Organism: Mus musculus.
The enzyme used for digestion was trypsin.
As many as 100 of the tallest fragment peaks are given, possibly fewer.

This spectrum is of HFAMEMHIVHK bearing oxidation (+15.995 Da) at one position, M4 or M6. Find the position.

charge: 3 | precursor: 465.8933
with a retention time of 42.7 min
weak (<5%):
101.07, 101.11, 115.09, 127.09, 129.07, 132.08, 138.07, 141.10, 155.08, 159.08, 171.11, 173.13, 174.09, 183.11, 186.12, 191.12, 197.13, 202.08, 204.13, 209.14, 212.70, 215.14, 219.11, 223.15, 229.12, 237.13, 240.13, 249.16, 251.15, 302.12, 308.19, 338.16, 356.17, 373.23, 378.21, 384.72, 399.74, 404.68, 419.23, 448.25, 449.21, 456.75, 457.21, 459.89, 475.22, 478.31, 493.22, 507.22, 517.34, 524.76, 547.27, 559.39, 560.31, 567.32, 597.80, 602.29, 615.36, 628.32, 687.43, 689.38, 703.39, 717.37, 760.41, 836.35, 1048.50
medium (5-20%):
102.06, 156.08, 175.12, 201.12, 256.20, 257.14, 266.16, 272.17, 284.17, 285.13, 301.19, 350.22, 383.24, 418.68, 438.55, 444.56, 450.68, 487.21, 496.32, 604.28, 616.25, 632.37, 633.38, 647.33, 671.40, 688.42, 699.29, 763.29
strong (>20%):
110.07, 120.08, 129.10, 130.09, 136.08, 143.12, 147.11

For b4 at 487.21 and b5 at 616.25, M6 gives a match and placement on M4 gives none. The modified site is M6, giving HFAMEM(ox)HIVHK.

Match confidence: very high, 99%
What each peak is: 101.11 imm(K); 102.06 imm(E); 110.07 imm(H); 120.08 imm(F); 129.10 y1-H2O; 130.09 y1-NH3; 147.11 y1; 257.14 a2; 266.16 y2-H2O; 284.17 y2; 285.13 b2; 338.16 b3-H2O; 350.22 internal HIV; 356.17 b3; 383.24 y3; 444.56 prec-CH4SO(3+); 450.68 b7(2+); 459.89 prec-H2O(3+); 478.31 y4-H2O; 487.21 b4; 496.32 y4; 507.22 b8(2+); 547.27 y9-H2O(2+); 616.25 b5; 633.38 y5; 699.29 b6-CH4SO; 763.29 b6; 836.35 b7-CH4SO; 1048.50 b9-CH4SO